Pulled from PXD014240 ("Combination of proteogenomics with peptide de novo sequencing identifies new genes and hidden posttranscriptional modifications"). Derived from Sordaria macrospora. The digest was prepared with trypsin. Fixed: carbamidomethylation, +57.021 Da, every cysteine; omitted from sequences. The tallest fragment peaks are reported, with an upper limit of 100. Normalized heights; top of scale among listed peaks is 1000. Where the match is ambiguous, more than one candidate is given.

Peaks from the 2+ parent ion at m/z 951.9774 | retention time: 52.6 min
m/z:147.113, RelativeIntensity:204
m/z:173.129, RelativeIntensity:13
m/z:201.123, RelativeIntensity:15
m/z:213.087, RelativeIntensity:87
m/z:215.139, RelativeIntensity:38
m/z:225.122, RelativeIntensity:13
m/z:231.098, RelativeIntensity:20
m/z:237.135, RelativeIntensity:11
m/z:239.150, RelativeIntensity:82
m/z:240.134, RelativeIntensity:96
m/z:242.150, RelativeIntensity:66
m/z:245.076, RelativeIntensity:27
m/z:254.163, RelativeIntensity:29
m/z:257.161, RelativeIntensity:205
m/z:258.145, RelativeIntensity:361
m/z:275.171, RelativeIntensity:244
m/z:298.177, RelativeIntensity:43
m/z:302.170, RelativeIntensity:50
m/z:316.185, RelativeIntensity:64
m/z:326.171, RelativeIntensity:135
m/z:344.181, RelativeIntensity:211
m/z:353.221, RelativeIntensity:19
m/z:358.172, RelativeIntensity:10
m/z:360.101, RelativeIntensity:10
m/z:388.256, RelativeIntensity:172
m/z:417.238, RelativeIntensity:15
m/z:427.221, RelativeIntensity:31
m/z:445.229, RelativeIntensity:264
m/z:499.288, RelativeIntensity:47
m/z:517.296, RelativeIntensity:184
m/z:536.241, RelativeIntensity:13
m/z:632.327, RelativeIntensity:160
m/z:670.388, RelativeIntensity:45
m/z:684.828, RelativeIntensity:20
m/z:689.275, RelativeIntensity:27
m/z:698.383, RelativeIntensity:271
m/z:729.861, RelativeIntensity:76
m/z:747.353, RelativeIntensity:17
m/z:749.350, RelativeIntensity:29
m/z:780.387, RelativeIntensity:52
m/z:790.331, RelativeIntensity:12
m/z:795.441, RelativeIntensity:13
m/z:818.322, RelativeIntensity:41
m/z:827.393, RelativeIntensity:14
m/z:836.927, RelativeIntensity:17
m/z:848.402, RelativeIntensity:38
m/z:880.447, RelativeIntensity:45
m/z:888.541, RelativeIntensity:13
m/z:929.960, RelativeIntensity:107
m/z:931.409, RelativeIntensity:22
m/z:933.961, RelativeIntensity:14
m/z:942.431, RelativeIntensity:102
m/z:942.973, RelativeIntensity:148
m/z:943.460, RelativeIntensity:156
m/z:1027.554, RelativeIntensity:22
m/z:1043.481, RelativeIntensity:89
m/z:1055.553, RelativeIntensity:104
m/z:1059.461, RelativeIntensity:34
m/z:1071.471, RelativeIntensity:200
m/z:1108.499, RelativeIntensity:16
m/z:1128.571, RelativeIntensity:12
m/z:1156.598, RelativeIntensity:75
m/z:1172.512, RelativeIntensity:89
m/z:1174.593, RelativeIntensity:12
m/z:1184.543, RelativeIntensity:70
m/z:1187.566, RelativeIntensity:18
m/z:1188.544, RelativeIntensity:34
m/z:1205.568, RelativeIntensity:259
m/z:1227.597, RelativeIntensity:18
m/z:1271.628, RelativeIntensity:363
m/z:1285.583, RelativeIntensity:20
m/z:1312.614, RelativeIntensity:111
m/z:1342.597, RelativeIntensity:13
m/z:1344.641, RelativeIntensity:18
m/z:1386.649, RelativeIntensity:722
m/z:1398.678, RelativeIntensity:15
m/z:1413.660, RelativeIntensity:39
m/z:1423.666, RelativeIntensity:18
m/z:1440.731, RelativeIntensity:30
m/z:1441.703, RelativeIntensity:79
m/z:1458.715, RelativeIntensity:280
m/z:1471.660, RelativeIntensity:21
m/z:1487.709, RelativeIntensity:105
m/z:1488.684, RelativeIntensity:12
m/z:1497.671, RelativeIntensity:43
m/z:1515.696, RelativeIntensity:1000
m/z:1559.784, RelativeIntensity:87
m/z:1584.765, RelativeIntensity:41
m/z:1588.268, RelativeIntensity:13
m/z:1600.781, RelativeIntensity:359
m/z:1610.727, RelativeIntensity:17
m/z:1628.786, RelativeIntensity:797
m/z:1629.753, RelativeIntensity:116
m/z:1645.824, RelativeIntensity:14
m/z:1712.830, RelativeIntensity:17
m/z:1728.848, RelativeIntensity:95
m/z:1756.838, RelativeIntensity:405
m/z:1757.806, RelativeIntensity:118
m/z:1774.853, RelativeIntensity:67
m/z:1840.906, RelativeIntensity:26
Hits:
- (ac)-TSLTPRPPYTDDELQK - 0.99
Modifications: acetylation on the N-terminus | Chemical formula: C83H131N21O30 | Precursor error: +1.7 ppm | Intensity explained: 82% | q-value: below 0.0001 | Protein: 3-phytase (SMACR_08881, A0A8S9A3P7) | Position in protein: 2-17 | Stretches of unproven order: P5-R6, P8-Y9
Annotation: b13+ 1515.696; b14+ 1628.786; b12+ 1386.649; b15+ 1756.838; b11+ 1271.628; y2-NH3+ 258.145; a14+ 1600.781; y12+ 1458.715; b6+ 698.383; b4+ 445.229; y10+ 1205.568; y2+ 275.171; b3+ 344.181; y2-H2O+ 257.161; y1+ 147.113; y4+ 517.296; y3+ 388.256; y5+ 632.327; precursor-NH3++ 943.460; precursor-H2O++ 942.973; b3-H2O+ 326.171; a13+ 1487.709; b9+ 1055.553; a15+ 1728.848; y13+ 1559.784; b2-H2O+ 213.087; y12-NH3+ 1441.703; y12++ 729.861; b10+ 1156.598; int. LQ 242.150; a3+ 316.185; y13++ 780.387; int. SLT 302.170; y4-H2O+ 499.288; y15++ 880.447; a6+ 670.388; b13-H2O+ 1497.671; int. LT 215.139; y7+ 848.402; y10-NH3+ 1188.544; b4-H2O+ 427.221; int. PR 254.163; b13-H2O++ 749.350; int. DE 245.076; int. PPYTDD 689.275; a9+ 1027.554; b12-H2O++ 684.828; b2+ 231.098; y11-NH3+ 1344.641; y10-H2O+ 1187.566; y14++ 836.927; y6+ 747.353; a4+ 417.238; int. SL 201.123; b7+ 795.441; int. SL-CO 173.129; int. DDE 360.101